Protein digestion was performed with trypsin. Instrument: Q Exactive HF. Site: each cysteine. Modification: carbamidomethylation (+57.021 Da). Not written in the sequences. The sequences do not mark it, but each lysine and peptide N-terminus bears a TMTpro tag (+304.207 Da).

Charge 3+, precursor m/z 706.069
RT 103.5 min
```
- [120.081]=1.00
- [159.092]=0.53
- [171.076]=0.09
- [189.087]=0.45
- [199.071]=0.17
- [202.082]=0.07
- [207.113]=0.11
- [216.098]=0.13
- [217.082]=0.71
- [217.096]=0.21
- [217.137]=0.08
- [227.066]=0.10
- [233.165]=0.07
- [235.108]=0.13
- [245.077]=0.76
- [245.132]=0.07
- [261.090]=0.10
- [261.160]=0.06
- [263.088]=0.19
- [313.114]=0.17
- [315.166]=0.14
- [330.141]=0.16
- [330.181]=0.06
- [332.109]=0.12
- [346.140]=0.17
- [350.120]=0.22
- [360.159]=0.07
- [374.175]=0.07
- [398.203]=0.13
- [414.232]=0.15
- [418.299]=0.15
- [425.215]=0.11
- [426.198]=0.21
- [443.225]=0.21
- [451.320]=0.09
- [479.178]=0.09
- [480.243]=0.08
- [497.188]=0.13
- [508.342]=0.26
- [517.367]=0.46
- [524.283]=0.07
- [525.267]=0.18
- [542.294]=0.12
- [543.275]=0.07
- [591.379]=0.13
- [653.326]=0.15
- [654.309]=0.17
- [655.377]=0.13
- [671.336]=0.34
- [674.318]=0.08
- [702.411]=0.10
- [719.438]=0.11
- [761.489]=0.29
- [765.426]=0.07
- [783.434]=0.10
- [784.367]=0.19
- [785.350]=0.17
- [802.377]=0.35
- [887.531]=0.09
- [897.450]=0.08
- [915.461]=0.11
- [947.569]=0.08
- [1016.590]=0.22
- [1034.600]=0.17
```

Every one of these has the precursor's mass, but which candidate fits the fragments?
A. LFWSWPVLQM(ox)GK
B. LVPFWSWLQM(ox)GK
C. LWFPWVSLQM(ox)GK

B; LVPFWSWLQM(ox)GK.

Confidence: 99%
Interpreted peaks:
- 120.081: imm F
- 159.092: imm W
- 418.299: b1
- 451.320: y1
- 508.342: y2
- 517.367: b2
- 591.379: y3-CH4SO
- 655.377: y3
- 719.438: y4-CH4SO
- 761.489: b4
- 765.426: y4-H2O
- 783.434: y4
- 947.569: b5
- 1016.590: b6-H2O
- 1034.600: b6